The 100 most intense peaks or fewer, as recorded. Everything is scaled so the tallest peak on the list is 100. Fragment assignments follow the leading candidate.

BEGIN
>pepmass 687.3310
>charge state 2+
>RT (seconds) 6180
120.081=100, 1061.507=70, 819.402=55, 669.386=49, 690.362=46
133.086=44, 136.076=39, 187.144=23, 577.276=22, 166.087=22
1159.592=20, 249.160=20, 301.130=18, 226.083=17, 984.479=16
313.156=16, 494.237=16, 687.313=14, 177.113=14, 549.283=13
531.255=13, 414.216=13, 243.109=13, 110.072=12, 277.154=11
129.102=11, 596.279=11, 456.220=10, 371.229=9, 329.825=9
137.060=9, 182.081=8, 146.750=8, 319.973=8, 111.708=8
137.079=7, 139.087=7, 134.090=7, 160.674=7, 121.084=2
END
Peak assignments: imm(H) at 110.072, imm(F) at 120.081, imm(F) isotope at 121.084, imm(Y) at 136.076, imm(Y) isotope at 137.079, y1 at 166.087, internal NQ at 243.109, internal YI-CO at 249.160, internal YI at 277.154, b2 at 301.130, y2 at 313.156, b3 at 414.216, b8^2+ at 531.255, a4 at 549.283, b4 at 577.276, b9-NH3^2+ at 596.279, b5 at 690.362, b6 at 819.402, b8 at 1061.507
Match: HYIYIENQFF [firm, 99%]
Calculated mass: 1372.6452 Da | Intensity explained: 62% | Bond coverage: 7 of 9 | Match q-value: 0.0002 | Protein match: Phospholipase D1 (PLD1, Q13393) | Protein's organism: Homo sapiens | Order not shown by the fragments: H1-Y2, N7-Q8

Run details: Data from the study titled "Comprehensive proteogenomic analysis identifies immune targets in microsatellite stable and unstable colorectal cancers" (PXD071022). The sample originates from Homo sapiens. The sample: material: primary tumor tissue (large intestine); clinical group: colorectal adenocarcinoma; extract: HLA class I peptides (W6/32 immunoprecipitation). Data were acquired on peptides that had not been treated with a protease. The peptides were measured on Orbitrap Ascend.